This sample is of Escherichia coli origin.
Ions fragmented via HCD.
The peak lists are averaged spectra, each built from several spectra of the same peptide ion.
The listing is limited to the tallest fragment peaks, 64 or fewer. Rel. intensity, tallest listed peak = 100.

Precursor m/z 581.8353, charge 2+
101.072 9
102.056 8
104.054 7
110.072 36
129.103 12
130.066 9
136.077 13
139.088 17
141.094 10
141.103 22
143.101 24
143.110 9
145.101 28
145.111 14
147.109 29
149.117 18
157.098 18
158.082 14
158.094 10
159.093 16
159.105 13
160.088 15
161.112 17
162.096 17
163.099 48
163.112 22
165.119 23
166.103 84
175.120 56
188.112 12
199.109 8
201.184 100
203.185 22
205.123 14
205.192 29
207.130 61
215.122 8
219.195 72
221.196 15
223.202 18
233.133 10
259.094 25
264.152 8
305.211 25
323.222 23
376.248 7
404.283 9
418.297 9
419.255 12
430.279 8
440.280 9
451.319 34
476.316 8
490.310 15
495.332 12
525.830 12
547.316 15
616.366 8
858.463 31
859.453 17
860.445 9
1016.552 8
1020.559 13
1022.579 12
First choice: (itraq8)-NQWAALR (confident, 99%)
Molecular formula: C45[13C]7H83N16[15N]O13
Order taken from the database: A4-L6
Fragment ions:
m/z 101.072: imm. Q
m/z 158.094: y1-NH3
m/z 159.093: imm. W
m/z 175.120: y1
m/z 207.130: y4-NH3^2
m/z 305.211: whole tag
m/z 419.255: b1
m/z 430.279: y4
m/z 547.316: b2
m/z 616.366: y5
m/z 858.463: b5-NH3
m/z 859.453: b5-NH3+i
m/z 860.445: b5-NH3+2i